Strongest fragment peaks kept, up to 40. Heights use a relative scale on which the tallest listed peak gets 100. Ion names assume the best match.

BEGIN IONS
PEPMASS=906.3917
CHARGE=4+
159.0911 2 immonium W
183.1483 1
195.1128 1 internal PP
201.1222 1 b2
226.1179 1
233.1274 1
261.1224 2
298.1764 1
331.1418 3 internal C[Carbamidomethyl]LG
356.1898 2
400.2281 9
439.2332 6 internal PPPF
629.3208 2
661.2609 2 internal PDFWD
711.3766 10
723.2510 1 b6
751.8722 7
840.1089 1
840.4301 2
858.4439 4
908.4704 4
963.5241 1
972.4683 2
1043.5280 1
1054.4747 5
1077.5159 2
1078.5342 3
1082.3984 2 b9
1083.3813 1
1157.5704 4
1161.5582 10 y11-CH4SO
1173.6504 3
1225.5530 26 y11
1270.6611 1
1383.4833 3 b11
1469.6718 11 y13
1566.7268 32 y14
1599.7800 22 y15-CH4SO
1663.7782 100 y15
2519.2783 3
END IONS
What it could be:
1) TVSDC[Carbamidomethyl]C[Carbamidomethyl]PDFWDFC[Carbamidomethyl]LGVPPPFPPIQGC[Carbamidomethyl]M[Oxidation]HGGR [very likely, 90%]
Modified residues: carbamidomethylation on C5, carbamidomethylation on C6, carbamidomethylation on C13, carbamidomethylation on C26 and oxidation on M27 | Mass error: -0.5 ppm | Bond coverage: 8 of 30 | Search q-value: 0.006 | Neutral mass: 3621.538 Da | Stretches of unproven order: T1-V2, S3-C6, P7-F9, W10-D11, F12-V16, P19-F20, P21-R31

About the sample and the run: The biological material was derived from Homo sapiens. The sample: material: kidney glomeruli (laser-microdissected, FFPE biopsy); clinical group: membranous nephropathy. The proteins were cleaved with trypsin. Measured on Q Exactive.